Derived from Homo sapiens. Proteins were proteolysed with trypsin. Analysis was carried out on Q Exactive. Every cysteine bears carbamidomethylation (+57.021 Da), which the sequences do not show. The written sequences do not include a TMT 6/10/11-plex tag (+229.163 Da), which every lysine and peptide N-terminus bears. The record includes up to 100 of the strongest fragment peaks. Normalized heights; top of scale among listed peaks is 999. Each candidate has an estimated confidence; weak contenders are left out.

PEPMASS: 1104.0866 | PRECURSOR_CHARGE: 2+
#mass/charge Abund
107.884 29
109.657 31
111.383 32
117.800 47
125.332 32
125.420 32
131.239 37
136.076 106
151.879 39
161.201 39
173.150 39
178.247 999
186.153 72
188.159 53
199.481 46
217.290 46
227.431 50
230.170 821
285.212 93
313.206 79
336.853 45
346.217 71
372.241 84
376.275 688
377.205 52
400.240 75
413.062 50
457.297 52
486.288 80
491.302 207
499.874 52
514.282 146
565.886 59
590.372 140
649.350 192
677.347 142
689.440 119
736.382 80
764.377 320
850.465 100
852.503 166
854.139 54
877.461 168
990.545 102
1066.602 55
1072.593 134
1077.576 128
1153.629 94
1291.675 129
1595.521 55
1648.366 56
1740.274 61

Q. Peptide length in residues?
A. 15 amino acid residues.

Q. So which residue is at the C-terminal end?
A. K = lysine.

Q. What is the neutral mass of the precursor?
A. Subtract 1.00728 from the m/z and multiply the result by 2: 2206.159 Da.

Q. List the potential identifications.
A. M[Oxidation]SNYSLLSVDYVVDK
Est. probability: 0.99

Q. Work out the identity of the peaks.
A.
whole tag 230.170
y1 376.275
b5-64 764.377
y2 491.302
b6-64 877.461
y5 852.503
b3-64 514.282
b4-64 677.347
y3 590.372
b10-64 1291.675
b8-64 1077.576
y4 689.440
Y immonium 136.076
b7-64 990.545
y8 1153.629
b2-64 400.240
y7 1066.602
b1 377.205

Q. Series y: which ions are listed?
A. y1, y2, y3, y4, y5, y7 and y8.